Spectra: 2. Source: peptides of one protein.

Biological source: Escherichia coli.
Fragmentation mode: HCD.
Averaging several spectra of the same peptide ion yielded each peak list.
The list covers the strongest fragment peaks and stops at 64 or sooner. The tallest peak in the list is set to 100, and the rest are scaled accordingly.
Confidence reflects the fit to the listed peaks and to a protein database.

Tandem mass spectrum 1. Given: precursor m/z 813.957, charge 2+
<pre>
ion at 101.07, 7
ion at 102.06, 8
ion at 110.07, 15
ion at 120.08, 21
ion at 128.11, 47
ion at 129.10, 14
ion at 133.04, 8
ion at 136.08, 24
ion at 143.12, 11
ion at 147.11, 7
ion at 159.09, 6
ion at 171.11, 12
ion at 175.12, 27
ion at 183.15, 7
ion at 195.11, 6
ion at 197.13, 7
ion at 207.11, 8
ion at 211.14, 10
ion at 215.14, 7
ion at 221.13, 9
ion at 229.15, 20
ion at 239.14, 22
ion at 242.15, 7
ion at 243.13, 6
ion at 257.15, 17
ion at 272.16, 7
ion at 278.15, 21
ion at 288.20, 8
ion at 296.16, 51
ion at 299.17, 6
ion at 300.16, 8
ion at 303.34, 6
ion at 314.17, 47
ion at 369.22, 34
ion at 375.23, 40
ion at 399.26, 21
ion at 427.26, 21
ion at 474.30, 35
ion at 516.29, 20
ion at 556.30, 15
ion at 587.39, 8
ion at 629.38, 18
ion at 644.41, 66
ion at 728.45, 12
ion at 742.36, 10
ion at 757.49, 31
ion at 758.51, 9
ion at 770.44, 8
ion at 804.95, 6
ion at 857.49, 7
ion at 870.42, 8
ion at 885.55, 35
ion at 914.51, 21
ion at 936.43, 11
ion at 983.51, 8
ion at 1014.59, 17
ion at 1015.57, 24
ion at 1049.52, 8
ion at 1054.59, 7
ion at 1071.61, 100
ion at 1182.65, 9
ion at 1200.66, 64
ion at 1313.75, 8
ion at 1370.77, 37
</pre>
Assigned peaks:
  101.07 immonium Q
  102.06 immonium E
  128.11 a1
  143.12 internal-GL-CO
  171.11 internal-GL
  175.12 y1
  215.14 internal-LE-CO
  229.15 a2
  239.14 b2-H2O
  242.15 internal-QL
  243.13 internal-LE
  257.15 b2
  272.16 internal-TGL
  288.20 y2
  296.16 b3-H2O
  299.17 internal-QLG
  300.16 internal-GLE
  314.17 b3
  375.23 y3
  399.26 a4
  427.26 b4
  474.30 y4
  556.30 b5
  587.39 y5
  644.41 y6
  742.36 b7
  757.49 y7
  758.51 y7 iso1
  804.95 precursor-H2O++
  870.42 b8
  885.55 y8
  983.51 b9
  1014.59 y9
  1054.59 y10-NH3
  1071.61 y10
  1182.65 y11-H2O
  1200.66 y11
  1313.75 y12
  1370.77 y13
Candidate: (ac)-LTGLEGEQLGIVSLR
Estimated probability: 0.99
Other contenders: none found

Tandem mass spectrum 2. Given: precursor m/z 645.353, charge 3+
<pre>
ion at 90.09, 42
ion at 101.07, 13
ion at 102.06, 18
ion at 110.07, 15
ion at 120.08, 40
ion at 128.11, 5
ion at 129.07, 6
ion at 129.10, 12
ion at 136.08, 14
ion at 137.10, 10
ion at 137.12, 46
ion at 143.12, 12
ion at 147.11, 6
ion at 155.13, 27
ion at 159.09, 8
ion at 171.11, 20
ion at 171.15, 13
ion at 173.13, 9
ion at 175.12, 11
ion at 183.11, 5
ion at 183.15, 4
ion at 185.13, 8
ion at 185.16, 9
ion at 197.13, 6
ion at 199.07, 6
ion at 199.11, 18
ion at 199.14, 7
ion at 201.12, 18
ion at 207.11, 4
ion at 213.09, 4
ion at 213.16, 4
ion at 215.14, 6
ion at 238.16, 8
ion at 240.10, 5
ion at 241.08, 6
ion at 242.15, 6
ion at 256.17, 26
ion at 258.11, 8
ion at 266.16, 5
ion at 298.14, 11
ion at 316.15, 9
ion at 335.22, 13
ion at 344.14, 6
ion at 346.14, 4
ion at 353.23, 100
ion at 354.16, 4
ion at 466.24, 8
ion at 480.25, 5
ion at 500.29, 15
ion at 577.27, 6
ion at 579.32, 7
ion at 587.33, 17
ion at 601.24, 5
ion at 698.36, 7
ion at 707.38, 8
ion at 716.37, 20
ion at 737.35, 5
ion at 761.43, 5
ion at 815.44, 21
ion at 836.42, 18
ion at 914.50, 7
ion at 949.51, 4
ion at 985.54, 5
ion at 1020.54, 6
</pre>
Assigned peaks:
  101.07 immonium Q
  102.06 immonium E
  137.12 y1-H2O
  143.12 internal-AV-CO
  155.13 y1
  171.11 internal-AV
  171.15 internal-VV-CO
  185.13 internal-LA
  199.11 internal-PT
  199.14 internal-VV
  238.16 y2-H2O
  240.10 internal-QE-H2O
  242.15 internal-LQ
  256.17 y2
  258.11 internal-QE
  298.14 internal-VES-H2O
  316.15 internal-VES
  335.22 y3-H2O
  344.14 internal-DDL
  353.23 y3
  466.24 b4
  480.25 internal-K(+8)DDL
  500.29 y4
  579.32 b5
  587.33 y5
  698.36 y6-H2O
  707.38 b6
  716.37 y6
  815.44 y7
  836.42 b7
  914.50 y8
  949.51 b8
  985.54 y9
  1020.54 b9
Candidate: VK(+8)DDLQELAVVESFPTK(+8)
Estimated probability: 0.99
Other contenders: none found

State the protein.
Translation initiation factor IF-3 (infC, P0A707).

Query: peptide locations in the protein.
LTGLEGEQLGIVSLR (26-40), VKDDLQELAVVESFPTK (148-164).

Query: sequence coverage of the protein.
32 of 180 residues (18%).